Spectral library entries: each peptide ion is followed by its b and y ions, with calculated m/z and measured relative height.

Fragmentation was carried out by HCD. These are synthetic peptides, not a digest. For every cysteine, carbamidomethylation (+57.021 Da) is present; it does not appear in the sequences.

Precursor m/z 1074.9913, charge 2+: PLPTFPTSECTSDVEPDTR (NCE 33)
mz:1740.738 int:145 "y15"
mz:1593.670 int:999 "y14"
mz:1496.617 int:160 "y13"
mz:1395.569 int:159 "y12"
mz:1179.495 int:236 "y10"
mz:969.923 int:185 "y17++"
mz:918.416 int:189 "y8"
mz:870.873 int:210 "y15++"
mz:797.339 int:390 "y14++"
mz:716.357 int:231 "y6"
mz:617.289 int:213 "y5"
mz:488.246 int:515 "y4"
mz:276.167 int:852 "y2"
mz:211.144 int:438 "b2"
mz:175.119 int:416 "y1"

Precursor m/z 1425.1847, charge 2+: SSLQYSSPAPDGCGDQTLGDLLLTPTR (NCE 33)
mz:1928.938 int:276 "y18"
mz:1716.859 int:303 "y16"
mz:1499.806 int:229 "y14"
mz:1327.758 int:418 "y12"
mz:1199.699 int:273 "y11"
mz:1098.652 int:204 "y10"
mz:1000.491 int:97 "y19++"
mz:985.568 int:397 "y9"
mz:964.973 int:387 "y18++"
mz:813.519 int:688 "y7"
mz:700.435 int:259 "y6"
mz:587.351 int:442 "y5"
mz:579.277 int:218 "b5"
mz:474.267 int:803 "y4"
mz:416.214 int:210 "b4"
mz:373.219 int:999 "y3"
mz:288.155 int:123 "b3"
mz:175.119 int:290 "y1"

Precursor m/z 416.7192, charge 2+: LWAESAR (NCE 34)
mz:719.347 int:261 "y6"
mz:658.320 int:39 "b6"
mz:587.282 int:18 "b5"
mz:533.268 int:854 "y5"
mz:462.231 int:135 "y4"
mz:333.188 int:171 "y3"
mz:300.171 int:68 "b2"
mz:246.156 int:19 "y2"
mz:175.119 int:999 "y1"

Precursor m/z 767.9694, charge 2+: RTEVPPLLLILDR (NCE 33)
mz:1378.830 int:320 "y12"
mz:1360.820 int:713 "b12"
mz:1277.783 int:79 "y11"
mz:1148.740 int:265 "y10"
mz:1132.709 int:103 "b10"
mz:1049.672 int:677 "y9"
mz:1019.625 int:193 "b9"
mz:952.619 int:81 "y8"
mz:906.541 int:204 "b8"
mz:793.457 int:170 "b7"
mz:525.340 int:129 "y9++"
mz:510.316 int:99 "b9++"
mz:486.267 int:217 "b4"
mz:453.774 int:95 "b8++"
mz:397.232 int:50 "b7++"
mz:387.199 int:280 "b3"
mz:340.690 int:31 "b6++"
mz:290.146 int:56 "y2"
mz:175.119 int:999 "y1"

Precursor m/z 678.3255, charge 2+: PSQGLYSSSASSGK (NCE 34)
mz:1258.591 int:440 "y13"
mz:1171.559 int:182 "y12"
mz:1043.500 int:860 "y11"
mz:986.479 int:221 "y10"
mz:873.395 int:999 "y9"
mz:710.332 int:779 "y8"
mz:646.320 int:51 "b6"
mz:623.299 int:297 "y7"
mz:536.267 int:209 "y6"
mz:483.256 int:87 "b5"
mz:449.235 int:134 "y5"
mz:378.198 int:235 "y4"
mz:370.172 int:263 "b4"
mz:313.151 int:176 "b3"
mz:291.166 int:184 "y3"
mz:204.134 int:129 "y2"
mz:185.092 int:249 "b2"
mz:147.113 int:68 "y1"

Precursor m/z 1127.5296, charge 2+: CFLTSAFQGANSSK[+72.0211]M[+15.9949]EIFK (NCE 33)
mz:1299.625 int:794 "y11"
mz:970.491 int:465 "y7"
mz:536.308 int:462 "y4"
mz:294.181 int:999 "y2"
mz:147.113 int:573 "y1"

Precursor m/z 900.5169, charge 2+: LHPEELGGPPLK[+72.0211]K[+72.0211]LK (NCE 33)
mz:1549.884 int:791 "y13"
mz:1452.831 int:75 "y12"
mz:1323.788 int:97 "y11"
mz:1194.746 int:120 "y10"
mz:1081.662 int:362 "y9"
mz:1024.640 int:174 "y8"
mz:967.619 int:340 "y7"
mz:870.566 int:55 "y6"
mz:843.975 int:67 "y14++"
mz:775.445 int:191 "y13++"
mz:660.429 int:59 "y4"
mz:460.313 int:61 "y3"
mz:251.150 int:999 "b2"
mz:147.113 int:124 "y1"

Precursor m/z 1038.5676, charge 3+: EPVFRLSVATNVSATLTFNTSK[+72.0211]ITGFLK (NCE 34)
mz:1642.905 int:37 "y14"
mz:1428.773 int:999 "y12"
mz:1058.070 int:291 "y19++"
mz:714.890 int:580 "y12++"
mz:565.334 int:31 "y5"
mz:483.287 int:15 "y8++"
mz:473.239 int:45 "b4"
mz:464.287 int:598 "y4"
mz:407.265 int:43 "y3"
mz:326.171 int:270 "b3"
mz:260.197 int:10 "y2"
mz:227.103 int:272 "b2"
mz:147.113 int:24 "y1"